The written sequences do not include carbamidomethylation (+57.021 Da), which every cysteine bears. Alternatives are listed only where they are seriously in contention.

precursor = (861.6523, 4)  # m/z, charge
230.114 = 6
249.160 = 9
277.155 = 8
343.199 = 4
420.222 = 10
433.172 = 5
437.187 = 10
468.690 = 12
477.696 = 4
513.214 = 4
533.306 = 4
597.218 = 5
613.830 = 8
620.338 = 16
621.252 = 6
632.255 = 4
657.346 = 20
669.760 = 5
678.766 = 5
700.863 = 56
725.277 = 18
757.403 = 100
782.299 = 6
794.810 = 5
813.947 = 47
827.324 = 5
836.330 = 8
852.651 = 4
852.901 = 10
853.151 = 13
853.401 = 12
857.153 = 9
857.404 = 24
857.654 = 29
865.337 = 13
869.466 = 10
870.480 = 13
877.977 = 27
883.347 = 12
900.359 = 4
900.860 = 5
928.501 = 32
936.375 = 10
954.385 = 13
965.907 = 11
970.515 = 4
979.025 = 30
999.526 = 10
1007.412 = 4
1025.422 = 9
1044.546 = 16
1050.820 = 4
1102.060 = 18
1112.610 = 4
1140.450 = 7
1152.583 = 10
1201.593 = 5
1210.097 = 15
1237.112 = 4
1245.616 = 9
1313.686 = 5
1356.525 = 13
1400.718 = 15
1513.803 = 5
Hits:
  IYCCGAGTAADTDMTTQLISSNLELHSLSTGR (99%)
PTMs: only the fixed ones; Chemical formula: C141H231N41O53S3; Theoretical neutral mass: 3442.5803 Da; Precursor error: -0.1 ppm; Backbone bonds with an ion: 26 of 31; Protein match: Proteasome subunit beta type-7 (PSMB7, Q99436); Protein's organism: Homo sapiens; Stretches of unproven order: I1-Y2, G5-A6, S29-R32
Ion assignments: internal TQ (230.114), a2 (249.160), b2 (277.155), internal TQL (343.199), y4 (420.222), b3 (437.187), y5 (533.306), b4 (597.218), y11++ (613.830), y6 (620.338), y12++ (657.346), y13++ (700.863), b6 (725.277), y7 (757.403), b7 (782.299), y15++ (813.947), precursor-H2O++++ (857.153), precursor-NH3++++ (857.404), precursor-NH3++++ M+1 (857.654), b8-H2O (865.337), y16-NH3++ (869.466), y8 (870.480), y16++ (877.977), b8 (883.347), y17++ (928.501), b9-H2O (936.375), b9 (954.385), y18-NH3++ (970.515), y18++ (979.025), y9 (999.526), b10-H2O (1007.412), b10 (1025.422), y19++ (1044.546), y20++ (1102.060), y10 (1112.610), b11 (1140.450), y21++ (1152.583), y22-NH3++ (1201.593), y22++ (1210.097), y23-NH3++ (1237.112), y23++ (1245.616), y12 (1313.686), b13 (1356.525), y13 (1400.718), y14 (1513.803)

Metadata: organism=Homo sapiens. Recorded for this sample: treatment: in situ SDA crosslinking with UV; fraction: SEC fraction 5. Cleavage enzyme: trypsin. Measured on Orbitrap Eclipse.